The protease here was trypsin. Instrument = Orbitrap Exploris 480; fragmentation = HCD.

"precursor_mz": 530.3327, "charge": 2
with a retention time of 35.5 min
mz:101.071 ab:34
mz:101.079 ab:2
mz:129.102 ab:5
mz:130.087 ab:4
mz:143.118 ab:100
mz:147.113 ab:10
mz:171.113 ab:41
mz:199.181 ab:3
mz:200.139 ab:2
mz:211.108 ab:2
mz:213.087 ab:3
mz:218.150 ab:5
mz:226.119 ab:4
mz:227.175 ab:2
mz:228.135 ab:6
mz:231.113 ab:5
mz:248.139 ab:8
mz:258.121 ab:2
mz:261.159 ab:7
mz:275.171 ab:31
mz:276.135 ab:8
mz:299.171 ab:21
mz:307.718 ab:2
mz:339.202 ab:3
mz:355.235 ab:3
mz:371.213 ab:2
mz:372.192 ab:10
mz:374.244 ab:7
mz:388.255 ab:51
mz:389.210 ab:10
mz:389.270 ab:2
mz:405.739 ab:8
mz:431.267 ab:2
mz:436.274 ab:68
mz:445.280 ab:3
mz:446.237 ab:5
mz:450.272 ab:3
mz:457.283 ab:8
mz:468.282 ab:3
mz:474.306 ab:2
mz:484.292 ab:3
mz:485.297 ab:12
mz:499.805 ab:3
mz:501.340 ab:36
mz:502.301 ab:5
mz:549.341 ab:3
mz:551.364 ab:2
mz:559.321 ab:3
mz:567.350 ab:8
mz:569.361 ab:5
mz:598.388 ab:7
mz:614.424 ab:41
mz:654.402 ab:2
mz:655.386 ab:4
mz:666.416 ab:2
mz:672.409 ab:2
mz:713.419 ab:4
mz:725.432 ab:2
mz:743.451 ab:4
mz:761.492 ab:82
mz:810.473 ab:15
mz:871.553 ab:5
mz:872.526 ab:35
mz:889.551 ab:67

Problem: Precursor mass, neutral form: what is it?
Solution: Neutral mass: 1058.651 Da; formula: (m/z − 1.00728) × 2.

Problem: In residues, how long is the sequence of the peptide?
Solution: Its length is 10 residues.

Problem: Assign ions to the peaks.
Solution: y1 = 147.113, y2 = 218.150, y3 = 275.171, y4 = 388.255, y5 = 501.340, y6 = 614.424, y6++ = 307.718, y7 = 761.492, y8 = 889.551, y8++ = 445.280, b2 = 171.113, b3 = 299.171, b4 = 446.237, b5 = 559.321, b6 = 672.409, y1-H2O = 129.102, y1-NH3 = 130.087, y2-H2O = 200.139, y8-NH3 = 872.526, b6-H2O = 654.402, b6-NH3 = 655.386, a2 = 143.118, int(LI-CO) = 199.181, int(LI) = 227.175, int(VQ) = 228.135, int(QF-CO) = 248.139, int(FL) = 261.159, int(QF) = 276.135, int(ILGA) = 355.235, int(FLI) = 374.244, int(QFLI) = 502.301, imm(Q) = 101.071

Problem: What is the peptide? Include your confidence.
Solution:
- AVQFLILGAK [0.99]

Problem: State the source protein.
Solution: ATPase associated with various cellular activities AAA_3 (Amuc_2119, B2UPQ0), residues 273 to 282.

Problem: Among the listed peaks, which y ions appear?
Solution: y1, y2, y3, y4, y5, y6, y7 and y8.